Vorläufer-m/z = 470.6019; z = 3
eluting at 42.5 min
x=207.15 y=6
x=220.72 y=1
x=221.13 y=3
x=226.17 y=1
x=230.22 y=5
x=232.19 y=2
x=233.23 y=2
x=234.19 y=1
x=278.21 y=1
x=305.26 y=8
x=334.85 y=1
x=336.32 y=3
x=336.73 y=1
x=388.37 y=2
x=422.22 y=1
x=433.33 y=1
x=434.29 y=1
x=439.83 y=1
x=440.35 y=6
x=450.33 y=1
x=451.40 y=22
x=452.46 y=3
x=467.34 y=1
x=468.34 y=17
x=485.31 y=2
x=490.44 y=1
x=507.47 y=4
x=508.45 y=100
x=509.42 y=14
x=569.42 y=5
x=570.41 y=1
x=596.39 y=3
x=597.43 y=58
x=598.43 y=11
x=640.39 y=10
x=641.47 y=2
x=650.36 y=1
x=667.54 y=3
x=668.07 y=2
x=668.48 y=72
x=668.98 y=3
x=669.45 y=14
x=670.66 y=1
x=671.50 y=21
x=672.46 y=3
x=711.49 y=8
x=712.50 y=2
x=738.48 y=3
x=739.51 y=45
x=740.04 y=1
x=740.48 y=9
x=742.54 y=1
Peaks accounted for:
y3++	336.32
a1	440.35
y1	451.40
y1 iso1	452.46
b1	468.34
y2	508.45
y2 iso1	509.42
a2	569.42
b2	597.43
b2 iso1	598.43
a3	640.39
b3	668.48
y3	671.50
y3 iso1	672.46
a4	711.49
b4	739.51
Proposed peptide: [TMTpro]-YEAAYGK[TMTpro], 99%
Mods: a TMTpro tag on the N-terminus and a TMTpro tag on K7
Error: -0.6 ppm
Explained intensity: 81%
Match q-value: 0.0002
From protein: Trifunctional enzyme subunit alpha, mitochondrial (HADHA, P40939)
Location: 736-742
Order taken from the database: none

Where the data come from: Species of origin: Homo sapiens. Protease for the digest: trypsin. Instrument and fragmentation method: Orbitrap Eclipse, HCD. MS2 resolution: low (0.5 m/z tolerance).